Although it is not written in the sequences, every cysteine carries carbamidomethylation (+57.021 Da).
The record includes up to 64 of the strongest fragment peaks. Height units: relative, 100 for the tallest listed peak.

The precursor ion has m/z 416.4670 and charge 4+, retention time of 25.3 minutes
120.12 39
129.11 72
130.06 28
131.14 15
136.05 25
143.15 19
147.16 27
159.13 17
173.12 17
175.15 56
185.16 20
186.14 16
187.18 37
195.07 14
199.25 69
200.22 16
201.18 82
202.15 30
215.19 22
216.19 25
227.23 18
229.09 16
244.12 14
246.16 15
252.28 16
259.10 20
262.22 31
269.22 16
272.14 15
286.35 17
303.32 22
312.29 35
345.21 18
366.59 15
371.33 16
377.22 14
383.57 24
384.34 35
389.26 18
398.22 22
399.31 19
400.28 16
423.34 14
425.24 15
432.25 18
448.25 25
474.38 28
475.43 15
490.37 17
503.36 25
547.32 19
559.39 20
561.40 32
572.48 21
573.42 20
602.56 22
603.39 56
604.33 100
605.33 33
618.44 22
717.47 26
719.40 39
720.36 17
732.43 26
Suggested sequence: MNTLKETLNDAEKR
Certainty: 99%
Monoisotopic mass: 1661.8407 Da
Mass error: -1.1 ppm
Share of listed intensity explained: 16%
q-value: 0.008
Source protein: Tropomyosin (A0A913Y901)
Residues: 8-21
Neutral mass: 1661.839 Da
Labelled peaks: 175.15: y1; 229.09: b2-NH3; 246.16: b2; 303.32: y2; 423.34: y7++; 432.25: y3; 503.36: y4; 602.56: y10++; 618.44: y5; 717.47: b6; 732.43: y6

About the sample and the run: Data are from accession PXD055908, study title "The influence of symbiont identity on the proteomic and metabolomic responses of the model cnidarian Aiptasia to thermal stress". The sample material stems from Exaiptasia diaphana. Sample conditions: material: host tissue fraction (symbionts removed). Digestion protease: trypsin. The mass spectrometer used was Orbitrap Fusion Lumos, with HCD as the fragmentation method. Fragment m/z values are accurate only to about 0.5.